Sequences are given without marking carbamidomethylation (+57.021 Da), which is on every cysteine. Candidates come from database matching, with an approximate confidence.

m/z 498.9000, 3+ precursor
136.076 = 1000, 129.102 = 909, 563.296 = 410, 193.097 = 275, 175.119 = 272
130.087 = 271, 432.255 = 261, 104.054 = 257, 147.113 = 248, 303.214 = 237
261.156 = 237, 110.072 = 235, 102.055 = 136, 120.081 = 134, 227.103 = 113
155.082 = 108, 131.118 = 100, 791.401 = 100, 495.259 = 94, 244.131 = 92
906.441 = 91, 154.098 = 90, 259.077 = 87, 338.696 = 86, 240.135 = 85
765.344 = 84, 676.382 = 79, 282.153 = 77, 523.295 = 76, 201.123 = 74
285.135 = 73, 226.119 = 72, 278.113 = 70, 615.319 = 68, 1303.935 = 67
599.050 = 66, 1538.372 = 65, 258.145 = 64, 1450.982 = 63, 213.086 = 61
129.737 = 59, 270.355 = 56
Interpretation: QAEM(ox)LDDLMEKR
ID confidence: high
Other candidates: none
Intensity explained: 28% | Backbone bonds with an ion: 7 of 11 | From protein: Adenylate kinase 2, mitochondrial (AK2, P54819) | Order taken from the database: Q1-L5
Ions assigned: 563.296 (y4); 175.119 (y1); 432.255 (y3); 104.054 (imm. M); 303.214 (y2); 102.055 (imm. E); 791.401 (y6); 906.441 (y7); 338.696 (y5++); 676.382 (y5); 282.153 (y4++)

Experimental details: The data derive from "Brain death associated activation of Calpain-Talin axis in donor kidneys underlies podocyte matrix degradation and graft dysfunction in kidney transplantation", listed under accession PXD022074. This sample is of Homo sapiens origin. Recorded for this sample: run type: fraction series; material: kidney cortex biopsy, pooled; fraction: gel slice 18. Enzymatic digestion was performed using trypsin. Spectra were acquired on Q Exactive HF.